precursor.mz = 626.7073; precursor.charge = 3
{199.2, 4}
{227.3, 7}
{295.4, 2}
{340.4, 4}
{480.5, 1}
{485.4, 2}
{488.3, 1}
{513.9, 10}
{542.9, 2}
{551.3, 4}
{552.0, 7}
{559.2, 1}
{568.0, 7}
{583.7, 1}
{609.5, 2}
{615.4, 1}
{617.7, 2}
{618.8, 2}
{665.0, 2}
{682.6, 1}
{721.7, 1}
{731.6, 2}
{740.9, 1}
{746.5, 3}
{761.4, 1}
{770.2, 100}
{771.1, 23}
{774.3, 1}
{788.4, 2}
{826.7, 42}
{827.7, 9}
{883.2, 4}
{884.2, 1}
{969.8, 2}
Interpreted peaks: 770.2 (y14^2+); 513.9 (y14^3+); 826.7 (y15^2+); 883.2 (y16^2+); 227.3 (b2); 340.4 (b3); 199.2 (a2)
Interpretation: ILIPLAGLIDKDQEIAR - strong, 90%
Mods: none; Chemical formula: C85H148N22O25; Calculated monoisotopic mass: 1877.0986 Da; Error: +0.8 ppm; Intensity explained: 67%; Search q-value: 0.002; Order not fixed by the main ion series: P4-R17

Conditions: Species listed for the study: Bathymodiolus thermophilus and Bathymodiolus azoricus. The sample: material: gill tissue. Peptides were generated by digestion with trypsin. Fragments were measured at unit resolution, so match them within 0.5 m/z.